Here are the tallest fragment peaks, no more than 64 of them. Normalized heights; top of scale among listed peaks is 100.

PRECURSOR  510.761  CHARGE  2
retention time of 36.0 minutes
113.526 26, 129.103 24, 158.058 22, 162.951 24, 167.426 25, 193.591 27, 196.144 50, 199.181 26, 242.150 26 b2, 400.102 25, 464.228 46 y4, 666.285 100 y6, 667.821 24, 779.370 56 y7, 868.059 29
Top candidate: QILSDTMGR (0.90)
Elemental formula: C41H73N13O15S; Calculated mass: 1019.5070 Da; Matched intensity: 43%; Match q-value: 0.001; Stretches of unproven order: Q1-I2, S4-D5, T6-R9

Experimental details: The sample was obtained from Bacillus amyloliquefaciens. Sample details: strain: Ba168 (CGMCC 6462); material: culture supernatant proteins; medium: inorganic nitrogen medium (glucose, ammonium sulfate); time: 72 h; extract: ammonium sulfate precipitate, tryptic digest. The digesting enzyme was trypsin. Data acquired on Q Exactive.